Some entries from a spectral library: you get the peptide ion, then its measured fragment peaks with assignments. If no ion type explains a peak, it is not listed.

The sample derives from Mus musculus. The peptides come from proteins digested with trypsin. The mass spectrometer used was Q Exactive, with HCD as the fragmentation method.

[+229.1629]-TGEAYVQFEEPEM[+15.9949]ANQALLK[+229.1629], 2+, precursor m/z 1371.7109
[
230.171 <100> whole tag
303.223 <11> a1+
331.218 <19> b1+
376.276 <79> y1+
388.239 <8> b2+
489.287 <10> a3+
489.359 <39> y2+
517.283 <74> b3+
560.328 <8> a4+
588.320 <51> b4+
602.444 <11> y3+
673.482 <11> y4+
723.388 <24> a5+
751.383 <64> b5+
850.451 <26> b6+
978.509 <26> b7+
1383.665 <10> b10+
]
Probability: 99%

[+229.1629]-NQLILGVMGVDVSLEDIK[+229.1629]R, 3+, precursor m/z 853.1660
[
175.119 <57> y1+
230.171 <91> whole tag
323.234 <62> y3++
344.214 <38> b1+
380.747 <18> y4++
403.164 <13> int MGVD
444.278 <21> a2+
472.273 <83> b2+
557.362 <19> a3+
585.357 <100> b3+
594.862 <75> y8++
645.461 <27> y3+
698.440 <89> b4+
760.489 <13> y4+
795.941 <14> y12++
811.524 <36> b5+
868.546 <67> b6+
873.988 <11> y14++
874.487 <18> y14++ isotope
930.531 <12> y15++
967.615 <27> b7+
1089.647 <21> y7+
1188.716 <14> y8+
1303.743 <12> y9+
]
Probability: 99%

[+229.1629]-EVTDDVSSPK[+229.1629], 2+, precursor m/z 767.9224
[
230.170 <88> whole tag
331.218 <29> a1+
359.212 <71> b1+
376.276 <27> y1+
430.286 <14> a2+
458.281 <29> b2+
473.328 <100> y2+
542.351 <3> y3-H2O+
559.327 <10> b3+
560.362 <17> y3+
629.384 <3> y4-H2O+
647.392 <24> y4+
674.355 <36> b4+
746.461 <22> y5+
758.915 <4> p-H2O++
759.419 <6> p-H2O++ isotope
789.382 <61> b5+
861.486 <17> y6+
888.451 <12> b6+
957.473 <6> b7-H2O+
975.484 <11> b7+
1034.519 <4> a8+
1044.503 <8> b8-H2O+
1062.514 <6> b8+
1077.565 <6> y8+
1176.630 <4> y9+
]
Probability: 99%

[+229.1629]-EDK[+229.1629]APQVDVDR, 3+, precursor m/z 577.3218
[
112.088 <6> immonium R-NH3
158.093 <14> y1-NH3+
175.119 <100> y1+
226.119 <12> int PQ
230.171 <51> whole tag
273.120 <9> y2-NH3+
331.220 <8> a1+
359.214 <12> b1+
389.215 <49> y3+
416.253 <19> b3++
429.304 <5> int K[+229.1629]A
440.215 <8> int PQVD
451.772 <28> b4++
474.241 <41> b2+
500.299 <6> b5++
504.244 <6> y4+
564.328 <27> b6++
628.862 <14> y9++
671.375 <38> b8++
828.423 <10> y7+
]
Probability: 99%